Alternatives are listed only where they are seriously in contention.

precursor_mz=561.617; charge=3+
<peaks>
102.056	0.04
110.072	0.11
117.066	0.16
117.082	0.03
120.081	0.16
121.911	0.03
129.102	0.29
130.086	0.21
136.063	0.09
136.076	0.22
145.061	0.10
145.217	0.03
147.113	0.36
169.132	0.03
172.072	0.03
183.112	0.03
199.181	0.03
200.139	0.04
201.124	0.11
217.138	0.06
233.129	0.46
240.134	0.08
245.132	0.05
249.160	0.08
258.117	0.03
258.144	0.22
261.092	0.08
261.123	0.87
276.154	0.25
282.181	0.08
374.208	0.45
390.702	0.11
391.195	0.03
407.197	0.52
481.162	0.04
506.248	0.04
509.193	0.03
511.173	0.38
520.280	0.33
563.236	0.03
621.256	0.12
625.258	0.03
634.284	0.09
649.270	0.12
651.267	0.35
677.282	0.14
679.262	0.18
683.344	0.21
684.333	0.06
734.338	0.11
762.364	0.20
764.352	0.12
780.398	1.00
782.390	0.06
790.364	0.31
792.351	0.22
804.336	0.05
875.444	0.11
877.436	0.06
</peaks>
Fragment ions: {"147.113": "y1", "276.154": "y2", "407.197": "y3", "520.280": "y4", "683.344": "y5", "780.398": "y6", "390.702": "y6^2+", "145.061": "b2", "509.193": "b5", "677.282": "b7", "790.364": "b8", "129.102": "y1-18", "130.086": "y1-17", "258.144": "y2-18", "117.066": "a2", "172.072": "internal GN", "217.138": "internal IM-28", "233.129": "internal PY-28", "245.132": "internal IM", "261.092": "internal ME", "261.123": "internal PY", "282.181": "internal PAL", "374.208": "internal IPY", "102.056": "imm E", "136.076": "imm Y"}
Best candidate: SGNIDPALIPYIMEK and a sodium ion in place of a proton (+21.982 Da), position not fixed by the fragments
Posterior probability: 0.90
Measured neutral mass: 1681.829 Da

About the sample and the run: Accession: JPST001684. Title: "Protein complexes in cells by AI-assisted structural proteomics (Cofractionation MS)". Origin (species): Bacillus subtilis subsp. subtilis str. 168. The study maps protein–protein interactions in Bacillus subtilis by combining in-cell crosslinking MS, co-fractionation MS and AlphaFold-Multimer structure prediction. In this co-fractionation dataset, lysates of cells crosslinked in vivo with DSSO and of untreated cells (three replicates each) were separated by size exclusion chromatography and fractions analysed by label-free LC-MS/MS to compare co-elution profiles. Sample conditions: strain: 168. The peptides result from digestion with trypsin. Acquired on Q Exactive.